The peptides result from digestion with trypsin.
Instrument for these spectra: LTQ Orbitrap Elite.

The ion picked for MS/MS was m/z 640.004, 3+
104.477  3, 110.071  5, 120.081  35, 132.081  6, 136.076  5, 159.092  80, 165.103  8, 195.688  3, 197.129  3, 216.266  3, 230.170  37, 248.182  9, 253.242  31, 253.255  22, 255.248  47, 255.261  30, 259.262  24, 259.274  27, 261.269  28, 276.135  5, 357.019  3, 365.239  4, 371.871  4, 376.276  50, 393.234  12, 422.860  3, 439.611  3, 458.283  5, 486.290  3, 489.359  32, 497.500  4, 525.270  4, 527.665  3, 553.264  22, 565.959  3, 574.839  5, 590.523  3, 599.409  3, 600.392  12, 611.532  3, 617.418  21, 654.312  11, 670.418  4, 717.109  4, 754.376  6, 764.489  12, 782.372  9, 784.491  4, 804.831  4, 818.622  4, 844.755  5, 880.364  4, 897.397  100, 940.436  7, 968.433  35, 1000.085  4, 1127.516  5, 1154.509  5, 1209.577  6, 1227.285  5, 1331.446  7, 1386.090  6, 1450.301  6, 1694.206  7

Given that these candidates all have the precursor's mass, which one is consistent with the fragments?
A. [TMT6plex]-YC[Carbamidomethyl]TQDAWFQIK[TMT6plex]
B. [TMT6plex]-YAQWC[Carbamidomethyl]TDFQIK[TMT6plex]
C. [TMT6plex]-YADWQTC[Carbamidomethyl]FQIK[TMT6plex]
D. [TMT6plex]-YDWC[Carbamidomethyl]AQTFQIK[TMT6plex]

The answer is A, [TMT6plex]-YC[Carbamidomethyl]TQDAWFQIK[TMT6plex]. The b and y ions that match come to 11 for A, 6 for B, 6 for C and 6 for D.

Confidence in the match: near certain, 99%
Marked peaks: 376.276 is y(1) | 489.359 is y(2) | 617.418 is y(3) | 764.489 is y(4) | 393.234 is b(1) | 553.264 is b(2) | 654.312 is b(3) | 782.372 is b(4) | 897.397 is b(5) | 968.433 is b(6) | 1154.509 is b(7) | 599.409 is y(3)-H2O | 600.392 is y(3)-NH3 | 754.376 is y(10)-H2O++ | 880.364 is b(5)-NH3 | 365.239 is a(1) | 525.270 is a(2) | 940.436 is a(6) | 276.135 is int FQ | 120.081 is immonium F | 136.076 is immonium Y | 159.092 is immonium W | 230.170 is whole tag